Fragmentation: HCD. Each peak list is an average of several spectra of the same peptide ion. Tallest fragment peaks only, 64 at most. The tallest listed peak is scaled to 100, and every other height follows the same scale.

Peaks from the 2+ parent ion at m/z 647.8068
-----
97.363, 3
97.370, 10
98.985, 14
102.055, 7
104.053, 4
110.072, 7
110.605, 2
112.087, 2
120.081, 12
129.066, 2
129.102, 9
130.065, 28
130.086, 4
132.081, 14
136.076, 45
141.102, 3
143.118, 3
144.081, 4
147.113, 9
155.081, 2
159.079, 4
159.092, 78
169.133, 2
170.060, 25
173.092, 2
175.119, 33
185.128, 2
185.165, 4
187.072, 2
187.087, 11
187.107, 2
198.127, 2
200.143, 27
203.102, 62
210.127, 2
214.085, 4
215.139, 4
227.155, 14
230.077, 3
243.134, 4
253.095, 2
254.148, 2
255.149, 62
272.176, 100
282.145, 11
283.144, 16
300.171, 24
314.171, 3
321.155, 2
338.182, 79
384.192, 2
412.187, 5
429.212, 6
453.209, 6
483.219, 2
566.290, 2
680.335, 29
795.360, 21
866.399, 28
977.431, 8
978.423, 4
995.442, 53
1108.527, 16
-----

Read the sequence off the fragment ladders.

A neutral mass of 1293.599 Da follows from the precursor at m/z 647.8068 with charge 2+.

With water plus a proton (19.018) as the starting point, the y ladder from the C-terminus reads:
y1 175.119: +156.101 = R
y2 338.182: +163.063 = Y
y3 453.209: +115.027 = D
y4 566.290: +113.081 = L/I
y5 680.335: +114.045 = N
y6 795.360: +115.025 = a mass that would fit D
y7 866.399: +71.039 = A
y8 995.442: +129.043 = E
y9 1108.527: +113.085 = L/I
From the final y ion to the whole peptide (MH+): 186.08 = W

b ions in order from the N-terminus, measured from a proton (1.007):
b2 300.171: +299.164 = a mass that would fit L/I + W
b3 429.212: +129.041 = E

From these steps alone: WLEA{115.025}NLDYR. Each L may be isoleucine.

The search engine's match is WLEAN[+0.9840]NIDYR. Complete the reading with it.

- N[+0.9840]: calculated 115.027, observed 115.025
Calculated mass 1293.599 Da; observed 1293.599 Da.

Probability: 98%
Annotated peaks: {"175.12": "y1+", "338.18": "y2+", "453.21": "y3+", "566.29": "y4+", "680.34": "y5+", "795.36": "y6+", "866.40": "y7+", "995.44": "y8+", "1108.53": "y9+", "300.17": "b2+", "429.21": "b3+", "321.16": "y2-NH3+", "977.43": "y8-H2O+", "978.42": "y8-NH3+", "272.18": "a2+", "159.08": "int(AN[+0.9840]-CO)", "187.07": "int(AN[+0.9840])", "215.14": "int(LE-CO)", "230.08": "int(N[+0.9840]N)", "243.13": "int(LE)", "314.17": "int(LEA)", "102.06": "imm E", "112.09": "imm R-NH3", "136.08": "imm Y", "159.09": "imm W"}